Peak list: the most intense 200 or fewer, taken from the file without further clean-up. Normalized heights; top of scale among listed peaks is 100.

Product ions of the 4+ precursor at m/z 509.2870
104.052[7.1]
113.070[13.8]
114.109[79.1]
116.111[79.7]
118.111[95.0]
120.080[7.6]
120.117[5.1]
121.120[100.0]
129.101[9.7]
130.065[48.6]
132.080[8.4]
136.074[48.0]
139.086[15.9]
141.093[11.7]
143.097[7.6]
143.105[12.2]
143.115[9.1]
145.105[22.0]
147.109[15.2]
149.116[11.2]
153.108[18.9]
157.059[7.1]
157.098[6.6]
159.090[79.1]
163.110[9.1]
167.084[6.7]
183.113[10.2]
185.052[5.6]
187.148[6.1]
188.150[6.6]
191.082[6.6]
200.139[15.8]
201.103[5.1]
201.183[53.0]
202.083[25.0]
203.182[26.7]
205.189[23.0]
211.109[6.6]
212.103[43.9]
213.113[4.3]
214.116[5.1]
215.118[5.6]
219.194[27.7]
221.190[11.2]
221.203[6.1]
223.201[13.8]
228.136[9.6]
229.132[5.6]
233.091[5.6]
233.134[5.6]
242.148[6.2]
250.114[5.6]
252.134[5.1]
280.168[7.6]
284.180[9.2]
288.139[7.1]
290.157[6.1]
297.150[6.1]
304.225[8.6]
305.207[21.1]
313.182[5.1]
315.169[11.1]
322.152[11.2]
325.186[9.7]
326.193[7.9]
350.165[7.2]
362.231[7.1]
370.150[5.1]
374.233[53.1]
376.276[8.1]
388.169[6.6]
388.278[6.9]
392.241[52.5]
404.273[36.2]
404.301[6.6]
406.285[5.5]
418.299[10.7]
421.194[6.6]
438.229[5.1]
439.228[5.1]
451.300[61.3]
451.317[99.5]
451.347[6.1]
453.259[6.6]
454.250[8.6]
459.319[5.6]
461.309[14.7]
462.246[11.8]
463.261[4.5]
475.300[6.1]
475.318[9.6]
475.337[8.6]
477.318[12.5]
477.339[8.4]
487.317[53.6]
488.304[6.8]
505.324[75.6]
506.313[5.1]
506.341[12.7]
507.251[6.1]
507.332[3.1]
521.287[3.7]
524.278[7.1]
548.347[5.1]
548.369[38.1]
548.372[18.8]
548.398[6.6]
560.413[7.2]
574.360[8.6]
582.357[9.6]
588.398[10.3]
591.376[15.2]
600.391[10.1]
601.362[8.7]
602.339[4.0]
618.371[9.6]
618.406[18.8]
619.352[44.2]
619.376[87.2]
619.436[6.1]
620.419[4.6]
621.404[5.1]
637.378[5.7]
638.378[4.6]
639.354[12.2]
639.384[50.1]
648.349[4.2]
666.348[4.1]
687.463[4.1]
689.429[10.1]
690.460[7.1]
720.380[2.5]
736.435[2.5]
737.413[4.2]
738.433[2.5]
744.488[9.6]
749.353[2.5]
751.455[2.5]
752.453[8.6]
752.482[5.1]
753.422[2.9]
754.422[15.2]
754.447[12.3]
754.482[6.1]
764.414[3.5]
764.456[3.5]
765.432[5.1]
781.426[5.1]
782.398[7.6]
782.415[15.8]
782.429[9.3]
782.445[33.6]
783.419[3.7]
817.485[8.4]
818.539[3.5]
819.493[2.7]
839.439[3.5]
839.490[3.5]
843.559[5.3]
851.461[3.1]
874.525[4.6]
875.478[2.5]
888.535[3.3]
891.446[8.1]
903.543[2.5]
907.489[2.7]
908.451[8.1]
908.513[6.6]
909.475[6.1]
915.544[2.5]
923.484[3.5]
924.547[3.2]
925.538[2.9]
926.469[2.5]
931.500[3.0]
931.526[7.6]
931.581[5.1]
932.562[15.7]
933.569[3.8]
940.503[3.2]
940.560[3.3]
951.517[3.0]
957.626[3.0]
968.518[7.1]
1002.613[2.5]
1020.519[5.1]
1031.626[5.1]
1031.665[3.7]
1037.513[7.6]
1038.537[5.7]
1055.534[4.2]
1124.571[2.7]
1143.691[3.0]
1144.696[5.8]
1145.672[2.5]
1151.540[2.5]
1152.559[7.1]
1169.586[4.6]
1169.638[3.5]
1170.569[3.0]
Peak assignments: 104.052 M immonium; 114.109 reporter ion; 116.111 reporter ion; 118.111 reporter ion; 120.117 reporter ion; 121.120 reporter ion; 136.074 Y immonium; 159.090 W immonium; 392.241 b1; 451.317 y1; 477.339 a2; 487.317 b2-H2O; 505.324 b2; 582.357 y2; 591.376 a3; 601.362 b3-H2O; 602.339 b3-NH3; 619.376 b3; 639.384 y3; 752.453 y4; 764.414 b4-H2O; 782.429 b4; 968.518 b5; 1037.513 b6-H2O; 1038.537 b6-NH3; 1055.534 b6; 1152.559 b7-NH3; 1169.586 b7
ID: [iTRAQ8plex]-SLNYWSNLLGMK[iTRAQ8plex]
Certainty: 99%
Modifications: an iTRAQ 8-plex tag on the N-terminus and an iTRAQ 8-plex tag on K12; Explained intensity: 38%; Bonds covered: 11 of 11; Source protein: VOC domain-containing protein (CALB2, A0ABI8ANG1); Observed mass: 2033.119 Da; Residues the ladder does not order: none

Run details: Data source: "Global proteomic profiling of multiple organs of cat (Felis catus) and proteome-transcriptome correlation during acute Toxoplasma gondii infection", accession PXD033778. The sample comes from Felis catus. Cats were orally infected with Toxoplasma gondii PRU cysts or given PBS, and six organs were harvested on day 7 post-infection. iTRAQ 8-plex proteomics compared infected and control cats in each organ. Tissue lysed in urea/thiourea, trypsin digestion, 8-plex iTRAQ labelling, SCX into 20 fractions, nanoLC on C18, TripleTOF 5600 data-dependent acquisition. The sample: time: 7 days post-infection. Protein cleavage by trypsin. The instrument was TripleTOF 5600.